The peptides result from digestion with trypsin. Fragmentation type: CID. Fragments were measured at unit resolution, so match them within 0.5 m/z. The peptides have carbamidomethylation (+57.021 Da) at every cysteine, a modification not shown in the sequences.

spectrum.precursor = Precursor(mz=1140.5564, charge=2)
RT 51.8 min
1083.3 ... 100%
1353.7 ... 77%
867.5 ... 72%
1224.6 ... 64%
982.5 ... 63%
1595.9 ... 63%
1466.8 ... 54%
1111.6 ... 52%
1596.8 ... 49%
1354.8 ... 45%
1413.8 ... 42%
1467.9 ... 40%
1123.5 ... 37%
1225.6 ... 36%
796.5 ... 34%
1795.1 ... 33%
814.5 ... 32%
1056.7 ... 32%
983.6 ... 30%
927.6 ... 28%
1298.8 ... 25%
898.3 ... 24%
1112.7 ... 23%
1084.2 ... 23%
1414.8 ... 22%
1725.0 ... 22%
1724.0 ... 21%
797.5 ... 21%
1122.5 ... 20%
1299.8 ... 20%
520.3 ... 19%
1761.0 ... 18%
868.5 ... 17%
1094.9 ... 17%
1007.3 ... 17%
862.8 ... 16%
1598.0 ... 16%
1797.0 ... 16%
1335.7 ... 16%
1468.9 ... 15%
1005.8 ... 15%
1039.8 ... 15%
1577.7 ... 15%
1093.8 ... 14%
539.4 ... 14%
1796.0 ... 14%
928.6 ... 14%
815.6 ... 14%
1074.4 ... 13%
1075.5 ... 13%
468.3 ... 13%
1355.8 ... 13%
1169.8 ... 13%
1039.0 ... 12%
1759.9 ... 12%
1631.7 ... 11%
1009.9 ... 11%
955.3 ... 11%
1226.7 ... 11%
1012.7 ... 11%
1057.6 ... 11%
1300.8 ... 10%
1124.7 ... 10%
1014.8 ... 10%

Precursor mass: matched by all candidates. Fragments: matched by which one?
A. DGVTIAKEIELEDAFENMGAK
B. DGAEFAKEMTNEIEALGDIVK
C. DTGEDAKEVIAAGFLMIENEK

Choose A, DGVTIAKEIELEDAFENMGAK. For the b and y ions, the match counts are 22 for A, 3 for B and 2 for C.

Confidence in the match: very strong
Fragment matches: b(5)-18 (468.3); y(5) (520.3); b(6)-18 (539.4); y(7) (796.5); b(8) (814.5); b(8) isotope (815.6); y(15)^2+ (862.8); y(8) (867.5); y(8) isotope (868.5); y(16)^2+ (898.3); b(9) (927.6); b(9) isotope (928.6); y(9) (982.5); y(9) isotope (983.6); b(10) (1056.7); b(10) isotope (1057.6); y(20)^2+ (1083.3); y(10) (1111.6); y(10) isotope (1112.7); b(11) (1169.8); y(11) (1224.6); y(11) isotope (1225.6); b(12) (1298.8); b(12) isotope (1299.8); y(12)-18 (1335.7); y(12) (1353.7); y(12) isotope (1354.8); b(13) (1413.8); b(13) isotope (1414.8); y(13) (1466.8); y(13) isotope (1467.9); y(14) (1595.9); y(14) isotope (1596.8); y(15) (1724.0); y(15) isotope (1725.0); b(16) (1761.0); y(16) (1795.1); y(16) isotope (1796.0)